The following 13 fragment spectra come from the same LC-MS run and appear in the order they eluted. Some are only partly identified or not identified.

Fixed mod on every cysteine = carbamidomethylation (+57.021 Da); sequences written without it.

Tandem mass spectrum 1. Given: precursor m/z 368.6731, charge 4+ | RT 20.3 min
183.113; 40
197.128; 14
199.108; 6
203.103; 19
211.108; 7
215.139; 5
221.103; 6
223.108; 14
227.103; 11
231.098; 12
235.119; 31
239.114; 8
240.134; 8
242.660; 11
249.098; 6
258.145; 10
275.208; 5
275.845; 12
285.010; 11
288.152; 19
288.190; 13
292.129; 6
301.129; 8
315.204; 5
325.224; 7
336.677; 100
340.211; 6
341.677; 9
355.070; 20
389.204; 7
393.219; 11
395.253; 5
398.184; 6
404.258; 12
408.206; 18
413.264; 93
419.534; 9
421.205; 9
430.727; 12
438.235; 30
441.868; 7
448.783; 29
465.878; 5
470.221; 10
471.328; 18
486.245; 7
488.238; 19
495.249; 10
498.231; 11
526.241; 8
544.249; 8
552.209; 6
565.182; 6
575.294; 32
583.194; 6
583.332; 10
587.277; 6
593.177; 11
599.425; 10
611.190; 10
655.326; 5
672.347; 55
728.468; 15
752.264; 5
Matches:
  NTHCSSLPHYQK | 0.90
Intensity explained: 32%; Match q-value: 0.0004; Protein: Matrin-3 (MATR3, P43243)
Ion assignments: 211.108 = y3-17^2+, 258.145 = y2-17, 288.152 = y4^2+, 336.677 = y5^2+, 393.219 = y6^2+, 398.184 = int. PHY, 419.534 = y10^3+, 421.205 = y3-17, 438.235 = y3, 526.241 = int. PHYQ, 575.294 = y4, 583.194 = b5-17, 655.326 = y5-17, 672.347 = y5

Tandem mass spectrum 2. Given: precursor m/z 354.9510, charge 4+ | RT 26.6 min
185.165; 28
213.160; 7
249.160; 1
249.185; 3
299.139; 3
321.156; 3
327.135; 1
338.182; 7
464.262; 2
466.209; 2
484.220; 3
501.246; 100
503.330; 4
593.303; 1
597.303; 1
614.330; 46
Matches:
  EGIREETVSLRK | 0.60
  anything else | 0.40
Ion assignments: 501.246 = b9^2+, 503.330 = y4

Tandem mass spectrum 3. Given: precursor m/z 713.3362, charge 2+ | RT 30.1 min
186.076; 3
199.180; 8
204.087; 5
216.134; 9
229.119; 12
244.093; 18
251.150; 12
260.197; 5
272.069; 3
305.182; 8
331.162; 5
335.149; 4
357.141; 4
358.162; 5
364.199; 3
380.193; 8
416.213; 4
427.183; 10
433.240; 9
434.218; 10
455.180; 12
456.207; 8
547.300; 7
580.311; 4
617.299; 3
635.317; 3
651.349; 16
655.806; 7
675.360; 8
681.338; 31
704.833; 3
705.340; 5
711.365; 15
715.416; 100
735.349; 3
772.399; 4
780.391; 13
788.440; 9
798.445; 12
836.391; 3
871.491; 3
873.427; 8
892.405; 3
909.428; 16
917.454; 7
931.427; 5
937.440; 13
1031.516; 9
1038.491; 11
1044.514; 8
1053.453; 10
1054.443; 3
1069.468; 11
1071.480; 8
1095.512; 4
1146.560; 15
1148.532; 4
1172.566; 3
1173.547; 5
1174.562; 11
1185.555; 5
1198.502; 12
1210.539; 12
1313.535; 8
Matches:
  SKDCM(+15.99)LQIVCR | 0.90
Intensity explained: 18%; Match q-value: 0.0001; Protein: Pleckstrin homology domain-containing family B member 2 (PLEKHB2, Q96CS7)
Ion assignments: 216.134 = b2, 331.162 = b3, 335.149 = y2, 434.218 = y3, 547.300 = y4, 675.360 = y5, 681.338 = p-64^2+, 788.440 = y6, 1031.516 = y8-64, 1095.512 = y8, 1210.539 = y9
Probable second peptide in the scan: LDECEEAFQGTK, charge 2, m/z 713.81; its peaks: 229.119 = b2, 305.182 = y3, 358.162 = b3, 433.240 = y4, 580.311 = y5, 651.349 = y6, 780.391 = y7, 909.428 = y8, 1069.468 = y9, 1198.502 = y10, 1313.535 = y11

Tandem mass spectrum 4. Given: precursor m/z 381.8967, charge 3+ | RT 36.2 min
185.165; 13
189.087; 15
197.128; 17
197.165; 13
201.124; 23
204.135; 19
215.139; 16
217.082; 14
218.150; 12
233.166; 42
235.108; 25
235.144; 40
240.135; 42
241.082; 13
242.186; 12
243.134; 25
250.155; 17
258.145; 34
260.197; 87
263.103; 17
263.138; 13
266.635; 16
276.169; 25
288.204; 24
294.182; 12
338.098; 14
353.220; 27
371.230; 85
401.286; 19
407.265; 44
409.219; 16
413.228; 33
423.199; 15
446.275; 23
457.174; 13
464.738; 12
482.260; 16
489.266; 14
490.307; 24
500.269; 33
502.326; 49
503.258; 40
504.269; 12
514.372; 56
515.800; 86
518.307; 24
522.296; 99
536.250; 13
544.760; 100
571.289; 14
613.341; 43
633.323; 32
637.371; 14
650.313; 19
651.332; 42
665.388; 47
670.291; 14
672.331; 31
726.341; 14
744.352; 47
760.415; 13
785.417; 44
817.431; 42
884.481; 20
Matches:
  TVGIEELILR with an M+1 precursor | 0.80
  LKEEERVLK | 0.15
Another sequence also explains some of the peaks.
Ion assignments for the leading candidate: 201.124 = b2, 240.135 = b3-18, 258.145 = b3, 288.204 = y2, 353.220 = b4-18, 371.230 = b4, 401.286 = y3, 482.260 = b5-18, 500.269 = b5, 514.372 = y4

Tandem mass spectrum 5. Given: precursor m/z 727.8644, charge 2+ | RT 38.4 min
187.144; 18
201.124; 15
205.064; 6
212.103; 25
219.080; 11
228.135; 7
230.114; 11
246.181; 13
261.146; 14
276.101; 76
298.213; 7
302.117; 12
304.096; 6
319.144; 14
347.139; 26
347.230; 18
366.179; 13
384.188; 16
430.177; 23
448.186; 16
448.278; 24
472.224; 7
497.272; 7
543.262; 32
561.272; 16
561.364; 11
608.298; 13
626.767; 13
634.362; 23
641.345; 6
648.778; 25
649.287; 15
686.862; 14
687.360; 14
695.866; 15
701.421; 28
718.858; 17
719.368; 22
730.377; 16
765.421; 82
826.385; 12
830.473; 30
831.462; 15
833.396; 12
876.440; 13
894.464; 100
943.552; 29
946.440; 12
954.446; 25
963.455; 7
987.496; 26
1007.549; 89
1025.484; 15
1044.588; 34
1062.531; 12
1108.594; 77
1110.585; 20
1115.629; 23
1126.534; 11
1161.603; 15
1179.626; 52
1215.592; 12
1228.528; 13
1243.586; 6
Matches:
  CRMLERFVESK | 0.60
  anything else | 0.40
Ion assignments: 448.186 = b3, 543.262 = b4-18, 561.272 = b4, 718.858 = p-18^2+, 765.421 = y6, 894.464 = y7, 1007.549 = y8

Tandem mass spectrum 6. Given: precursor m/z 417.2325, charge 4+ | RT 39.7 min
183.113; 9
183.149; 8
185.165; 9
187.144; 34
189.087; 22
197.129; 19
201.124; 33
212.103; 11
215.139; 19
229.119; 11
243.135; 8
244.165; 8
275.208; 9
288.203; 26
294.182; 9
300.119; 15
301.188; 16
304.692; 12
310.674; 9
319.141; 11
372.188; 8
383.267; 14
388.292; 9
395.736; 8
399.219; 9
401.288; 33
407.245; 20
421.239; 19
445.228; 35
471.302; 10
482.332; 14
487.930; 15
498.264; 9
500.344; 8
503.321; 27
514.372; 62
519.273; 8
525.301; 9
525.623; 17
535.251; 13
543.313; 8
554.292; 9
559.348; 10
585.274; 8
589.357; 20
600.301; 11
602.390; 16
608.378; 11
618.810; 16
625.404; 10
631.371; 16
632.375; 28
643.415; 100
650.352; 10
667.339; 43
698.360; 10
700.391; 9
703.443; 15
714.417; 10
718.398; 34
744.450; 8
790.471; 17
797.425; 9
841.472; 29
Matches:
  YDKQIDLSTVDLKK | 0.90
Intensity explained: 10%; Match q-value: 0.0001; Protein: Mesencephalic astrocyte-derived neurotrophic factor (MANF, P55145)
Ion assignments: 275.208 = y2, 388.292 = y3, 395.736 = y7^2+, 503.321 = y4, 535.251 = b4, 602.390 = y5, 703.443 = y6, 790.471 = y7

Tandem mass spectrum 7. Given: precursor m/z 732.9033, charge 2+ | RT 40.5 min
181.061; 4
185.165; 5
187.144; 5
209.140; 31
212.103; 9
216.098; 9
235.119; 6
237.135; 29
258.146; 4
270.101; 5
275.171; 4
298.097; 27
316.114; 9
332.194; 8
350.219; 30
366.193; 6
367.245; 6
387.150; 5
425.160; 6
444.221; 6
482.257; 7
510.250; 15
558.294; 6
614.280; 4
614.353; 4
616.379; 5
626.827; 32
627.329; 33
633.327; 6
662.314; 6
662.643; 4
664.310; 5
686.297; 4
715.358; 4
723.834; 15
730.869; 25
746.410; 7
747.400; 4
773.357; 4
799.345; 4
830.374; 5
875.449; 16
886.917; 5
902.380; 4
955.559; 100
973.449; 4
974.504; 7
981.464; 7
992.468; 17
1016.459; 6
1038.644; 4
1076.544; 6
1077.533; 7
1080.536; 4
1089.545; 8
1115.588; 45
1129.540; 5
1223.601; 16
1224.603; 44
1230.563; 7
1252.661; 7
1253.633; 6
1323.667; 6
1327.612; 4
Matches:
  LVHCPIETQVLR | 0.90
Intensity explained: 37%; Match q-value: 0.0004; Protein: Retinoic acid receptor responder protein 2 (RARRES2, Q99969)
Ion assignments: 185.165 = a2, 350.219 = b3, 482.257 = a4, 510.250 = b4, 558.294 = y9^2+, 616.379 = y5, 626.827 = y10^2+, 627.329 = y10^2+ 13C, 955.559 = y8, 1115.588 = y9

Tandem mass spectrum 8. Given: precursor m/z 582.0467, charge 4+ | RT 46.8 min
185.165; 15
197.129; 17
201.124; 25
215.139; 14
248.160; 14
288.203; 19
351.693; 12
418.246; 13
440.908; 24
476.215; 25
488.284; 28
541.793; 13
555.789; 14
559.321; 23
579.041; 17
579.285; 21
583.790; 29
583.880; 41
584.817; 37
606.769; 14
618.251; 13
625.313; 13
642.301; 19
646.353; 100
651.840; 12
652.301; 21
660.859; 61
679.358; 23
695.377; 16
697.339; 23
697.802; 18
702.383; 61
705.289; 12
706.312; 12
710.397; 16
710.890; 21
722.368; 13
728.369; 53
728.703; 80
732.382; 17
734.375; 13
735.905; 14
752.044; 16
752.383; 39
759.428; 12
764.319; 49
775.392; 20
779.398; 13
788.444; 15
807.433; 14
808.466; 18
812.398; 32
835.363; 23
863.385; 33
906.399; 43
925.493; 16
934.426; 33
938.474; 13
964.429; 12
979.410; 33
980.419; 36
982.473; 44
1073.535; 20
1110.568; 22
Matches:
  AAFERESDVPLKTEEFEVTK | 0.90
Intensity explained: 27%; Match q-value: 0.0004; Protein: Myeloid-derived growth factor (MYDGF, Q969H8)
Ion assignments: 248.160 = y2, 440.908 = y11^3+, 555.789 = y9^2+, 660.859 = y11^2+, 710.397 = y12^2+, 728.369 = y18^3+, 728.703 = y18^3+ 13C, 734.375 = y6-18, 752.044 = y19^3+, 752.383 = y6, 906.399 = b8, 982.473 = y8, 1110.568 = y9

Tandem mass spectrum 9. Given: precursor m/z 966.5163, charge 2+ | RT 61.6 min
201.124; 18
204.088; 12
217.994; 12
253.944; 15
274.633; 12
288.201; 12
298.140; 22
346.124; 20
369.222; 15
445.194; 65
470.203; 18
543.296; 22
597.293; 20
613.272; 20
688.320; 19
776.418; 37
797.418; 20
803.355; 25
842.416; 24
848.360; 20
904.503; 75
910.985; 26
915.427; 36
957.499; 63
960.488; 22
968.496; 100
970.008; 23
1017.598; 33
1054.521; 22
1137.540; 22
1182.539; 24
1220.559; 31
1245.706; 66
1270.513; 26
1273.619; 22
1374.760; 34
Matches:
  VSEEIEDIIKKGETQTL | 0.90
Intensity explained: 43%; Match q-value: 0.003; Protein: Gamma-glutamylcyclotransferase (GGCT, O75223)
Ion assignments: 298.140 = b3-18, 346.124 = int. SEE, 445.194 = b4, 776.418 = y7, 904.503 = y8, 915.427 = b8, 957.499 = p-18^2+, 1017.598 = y9, 1245.706 = y11, 1374.760 = y12

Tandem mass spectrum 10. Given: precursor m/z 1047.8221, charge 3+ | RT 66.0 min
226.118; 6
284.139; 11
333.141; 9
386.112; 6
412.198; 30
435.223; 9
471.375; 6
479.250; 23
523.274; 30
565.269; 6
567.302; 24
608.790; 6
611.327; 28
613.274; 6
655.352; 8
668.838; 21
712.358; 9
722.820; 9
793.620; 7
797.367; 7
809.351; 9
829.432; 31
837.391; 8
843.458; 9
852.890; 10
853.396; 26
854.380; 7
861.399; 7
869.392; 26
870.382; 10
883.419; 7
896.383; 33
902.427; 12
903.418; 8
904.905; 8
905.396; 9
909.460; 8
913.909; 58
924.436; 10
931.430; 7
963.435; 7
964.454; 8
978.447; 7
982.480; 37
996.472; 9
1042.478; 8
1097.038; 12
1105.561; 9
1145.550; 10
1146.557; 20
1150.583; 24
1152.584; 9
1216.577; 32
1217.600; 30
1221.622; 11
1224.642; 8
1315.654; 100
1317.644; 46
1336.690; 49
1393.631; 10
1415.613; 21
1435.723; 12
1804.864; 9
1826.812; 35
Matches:
  KAFCSFQIYAVPWQGTM(+15.99)TLSKSTCQDA | 0.90
Intensity explained: 41%; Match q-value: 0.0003; Protein: Cystatin-C (CST3, P01034)
Ion assignments: 333.141 = y3, 412.198 = int. PWQ, 608.790 = b10^2+, 809.351 = y7, 869.392 = b7, 883.419 = b15-18^2+, 896.383 = y8, 904.905 = y16-18^2+, 905.396 = y16-17^2+, 913.909 = y16^2+, 963.435 = y17^2+, 964.454 = b8-18, 982.480 = b8, 1145.550 = b9, 1216.577 = b10, 1315.654 = b11, 1415.613 = y13, 1826.812 = y16

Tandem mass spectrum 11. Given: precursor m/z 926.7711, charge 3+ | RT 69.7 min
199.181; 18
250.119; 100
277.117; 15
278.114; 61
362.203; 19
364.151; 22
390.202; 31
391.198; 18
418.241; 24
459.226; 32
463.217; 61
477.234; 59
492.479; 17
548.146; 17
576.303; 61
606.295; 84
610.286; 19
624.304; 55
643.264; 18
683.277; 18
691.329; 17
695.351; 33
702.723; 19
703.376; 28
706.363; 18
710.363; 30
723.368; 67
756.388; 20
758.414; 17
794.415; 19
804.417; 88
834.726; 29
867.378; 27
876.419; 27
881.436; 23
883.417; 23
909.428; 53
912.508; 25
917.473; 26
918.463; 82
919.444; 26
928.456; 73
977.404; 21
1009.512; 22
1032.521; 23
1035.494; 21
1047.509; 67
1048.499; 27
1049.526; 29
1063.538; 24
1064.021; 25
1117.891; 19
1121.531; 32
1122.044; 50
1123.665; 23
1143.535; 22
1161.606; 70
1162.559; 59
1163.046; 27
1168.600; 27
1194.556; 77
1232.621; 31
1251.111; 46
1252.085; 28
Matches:
  NYIM(+15.99)DFQVGKEFEEDLTGIDDRK | 0.90
Intensity explained: 25%; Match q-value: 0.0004; Protein: Retinol-binding protein 1 (RBP1, P09455)
Ion assignments: 250.119 = a2, 278.114 = b2, 391.198 = b3, 418.241 = y3, 703.376 = y6, 804.417 = y7, 876.419 = y15^2+, 1032.521 = y9, 1063.538 = y18^2+, 1162.559 = y20-64^2+, 1194.556 = y20^2+, 1251.111 = y21^2+

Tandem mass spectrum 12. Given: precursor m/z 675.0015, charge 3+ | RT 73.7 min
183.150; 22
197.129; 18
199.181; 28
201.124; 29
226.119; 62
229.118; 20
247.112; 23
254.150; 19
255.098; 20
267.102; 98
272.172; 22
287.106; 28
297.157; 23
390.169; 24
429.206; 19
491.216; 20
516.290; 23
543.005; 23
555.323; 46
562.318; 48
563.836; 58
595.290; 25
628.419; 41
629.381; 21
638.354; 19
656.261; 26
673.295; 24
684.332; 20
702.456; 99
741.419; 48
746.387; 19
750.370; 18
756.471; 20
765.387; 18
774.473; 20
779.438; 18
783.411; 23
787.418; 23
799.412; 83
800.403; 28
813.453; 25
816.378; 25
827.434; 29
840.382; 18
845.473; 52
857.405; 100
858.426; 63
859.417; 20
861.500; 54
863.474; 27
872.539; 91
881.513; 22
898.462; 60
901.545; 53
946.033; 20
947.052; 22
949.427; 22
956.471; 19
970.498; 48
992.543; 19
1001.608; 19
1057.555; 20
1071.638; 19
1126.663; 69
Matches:
  ALKNNSNDIVNAIM(+15.99)ELTM(+15.99) | 0.90
Intensity explained: 15%; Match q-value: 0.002; Protein: Nascent polypeptide-associated complex subunit alpha (NACA, Q13765)
Ion assignments: 267.102 = y2, 429.206 = b8^2+, 491.216 = y4-18, 656.261 = y5, 840.382 = y7, 857.405 = b8, 970.498 = b9

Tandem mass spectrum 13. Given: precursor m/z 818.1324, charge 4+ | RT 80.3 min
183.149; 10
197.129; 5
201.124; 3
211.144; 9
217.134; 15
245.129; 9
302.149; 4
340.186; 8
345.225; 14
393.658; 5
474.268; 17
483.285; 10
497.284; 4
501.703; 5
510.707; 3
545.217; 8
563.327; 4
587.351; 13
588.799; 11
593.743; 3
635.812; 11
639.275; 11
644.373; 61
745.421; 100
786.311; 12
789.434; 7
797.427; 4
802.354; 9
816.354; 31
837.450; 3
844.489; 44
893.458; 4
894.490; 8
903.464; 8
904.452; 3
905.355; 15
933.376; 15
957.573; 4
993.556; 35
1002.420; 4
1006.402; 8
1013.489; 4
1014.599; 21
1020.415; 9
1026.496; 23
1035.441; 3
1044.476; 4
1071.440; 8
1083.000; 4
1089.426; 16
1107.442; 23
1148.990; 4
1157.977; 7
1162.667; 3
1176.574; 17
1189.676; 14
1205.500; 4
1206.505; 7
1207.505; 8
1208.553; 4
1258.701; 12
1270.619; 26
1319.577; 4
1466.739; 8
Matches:
  GHLESDM(+15.99)FSSPLETDSM(+15.99)DPFGLVTGLEAVR | 0.90
Intensity explained: 57%; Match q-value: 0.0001; Protein: Fibroblast growth factor 19 (FGF19, O95750)
Ion assignments: 183.149 = int. PL-28, 201.124 = int. VT, 211.144 = int. PL, 217.134 = int. PF-28, 245.129 = int. PF, 302.149 = int. PFG, 340.186 = int. PLE, 345.225 = y3, 393.658 = b7^2+, 474.268 = y4, 501.703 = b9-18^2+, 510.707 = b9^2+, 545.217 = b10-18^2+, 587.351 = y5, 593.743 = b11-18^2+, 639.275 = b6, 644.373 = y6, 745.421 = y7, 786.311 = b7, 844.489 = y8, 933.376 = b8, 957.573 = y9, 1006.402 = b18^2+, 1014.599 = y10, 1020.415 = b9, 1089.426 = b10-18, 1107.442 = b10

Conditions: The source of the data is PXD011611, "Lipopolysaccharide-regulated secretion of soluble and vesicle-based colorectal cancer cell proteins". Species sampled: Homo sapiens. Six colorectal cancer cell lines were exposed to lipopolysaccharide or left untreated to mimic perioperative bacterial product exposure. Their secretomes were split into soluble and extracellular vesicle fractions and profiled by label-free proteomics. Experimental condition: health: colorectal cancer. Peptides were generated by digestion with trypsin. Instrument and fragmentation method: Q Exactive, HCD.